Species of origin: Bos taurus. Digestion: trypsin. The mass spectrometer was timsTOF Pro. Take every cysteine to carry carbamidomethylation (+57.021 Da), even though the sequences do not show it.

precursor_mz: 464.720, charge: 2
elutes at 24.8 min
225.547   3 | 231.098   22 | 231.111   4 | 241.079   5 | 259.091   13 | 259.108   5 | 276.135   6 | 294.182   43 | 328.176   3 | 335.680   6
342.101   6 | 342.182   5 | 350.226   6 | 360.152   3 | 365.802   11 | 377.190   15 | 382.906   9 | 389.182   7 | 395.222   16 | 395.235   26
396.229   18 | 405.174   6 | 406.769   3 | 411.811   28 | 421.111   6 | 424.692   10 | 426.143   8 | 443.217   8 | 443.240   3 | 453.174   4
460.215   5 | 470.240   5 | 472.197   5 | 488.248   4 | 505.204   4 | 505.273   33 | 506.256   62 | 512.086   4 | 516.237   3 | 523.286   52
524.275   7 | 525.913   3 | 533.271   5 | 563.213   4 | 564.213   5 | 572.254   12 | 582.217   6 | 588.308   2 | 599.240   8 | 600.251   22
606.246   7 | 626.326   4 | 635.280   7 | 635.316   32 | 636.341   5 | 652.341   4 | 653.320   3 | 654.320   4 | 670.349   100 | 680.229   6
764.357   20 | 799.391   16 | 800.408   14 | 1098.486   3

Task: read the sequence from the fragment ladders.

At charge 2+, a precursor m/z of 464.720 gives a neutral mass of 927.425 Da.

Beginning at water plus a proton (19.018), read the y ions from the C-terminus:
y2 294.182: +275.164 = a gap that fits F + K (order open)
y3 395.235: +101.053 = T
y4 523.286: +128.051 = Q
y5 670.349: +147.063 = F
y6 799.391: +129.042 = E
Last y -> MH+ (whole peptide): 129.04 = E

b series, read from the N-terminus, beginning at a proton (1.007):
b2 259.091: +258.084 = tentatively E + E
b? 635.280: +376.189 = a gap that this step does not resolve
What remains between the final b ion and the whole peptide (MH+, less water)? 275.14 = a gap that fits F + Q, or K + M(+15.99) (order open)

The steps fix EEFQT(275.164 Da), where a mass stands for residues that they leave open.

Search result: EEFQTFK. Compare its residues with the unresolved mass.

The gap of 275.164 is FK, calculated 275.163.
Calculated mass 927.434 Da; observed 927.425 Da.

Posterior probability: 99%
Annotated peaks: a2 = 231.098, b2-H2O = 241.079, b2 = 259.091, int FQ = 276.135, y2 = 294.182, y5++ = 335.680, y3 = 395.235, int EFQ = 405.174, y4-H2O = 505.273, y4-NH3 = 506.256, y4 = 523.286, b5 = 635.280, y5-H2O = 652.341, y5-NH3 = 653.320, y5 = 670.349, y6 = 799.391